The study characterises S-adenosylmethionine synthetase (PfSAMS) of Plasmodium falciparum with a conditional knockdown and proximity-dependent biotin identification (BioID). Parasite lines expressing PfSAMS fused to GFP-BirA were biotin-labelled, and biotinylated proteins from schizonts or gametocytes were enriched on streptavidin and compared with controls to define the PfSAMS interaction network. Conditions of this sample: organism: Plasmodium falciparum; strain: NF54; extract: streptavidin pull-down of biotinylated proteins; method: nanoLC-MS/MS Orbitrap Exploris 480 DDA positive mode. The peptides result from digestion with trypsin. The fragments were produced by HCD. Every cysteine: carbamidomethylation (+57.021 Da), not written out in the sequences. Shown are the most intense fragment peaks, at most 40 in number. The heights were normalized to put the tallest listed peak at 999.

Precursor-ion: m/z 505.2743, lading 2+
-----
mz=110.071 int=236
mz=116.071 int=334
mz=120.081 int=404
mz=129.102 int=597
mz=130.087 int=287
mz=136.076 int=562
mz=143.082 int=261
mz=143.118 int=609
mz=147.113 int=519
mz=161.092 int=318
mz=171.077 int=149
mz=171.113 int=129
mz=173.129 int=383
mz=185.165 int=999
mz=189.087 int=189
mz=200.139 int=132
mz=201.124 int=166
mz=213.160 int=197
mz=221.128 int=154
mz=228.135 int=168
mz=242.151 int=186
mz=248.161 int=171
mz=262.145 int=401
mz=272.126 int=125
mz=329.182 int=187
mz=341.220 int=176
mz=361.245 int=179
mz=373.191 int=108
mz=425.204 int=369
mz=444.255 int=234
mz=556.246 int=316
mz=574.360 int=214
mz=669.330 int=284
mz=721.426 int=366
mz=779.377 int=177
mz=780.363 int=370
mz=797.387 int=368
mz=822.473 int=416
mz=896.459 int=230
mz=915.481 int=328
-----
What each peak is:
y1 +K: 147.113
y3 +YD: 425.204
y4 +M: 556.246
y5 +L: 669.330
y6 +Q: 797.387
y7 +V: 896.459
b2 +IV: 213.160
b3 +Q: 341.220
y1-H2O: 129.102
y1-NH3: 130.087
y6-H2O: 779.377
y6-NH3: 780.363
a2: 185.165
internal VQ-CO: 200.139
internal VQ: 228.135
internal QL: 242.151
internal QLM: 373.191
imm. Y: 136.076
Peptide: IVQLMYDK
Probability correct: 0.99
Chemical formula: C46H76N10O13S
Precursor mass error: +2.6 ppm
Matched intensity: 50%
Cleavages seen: 6 of 7
Order taken from the database: Y6-D7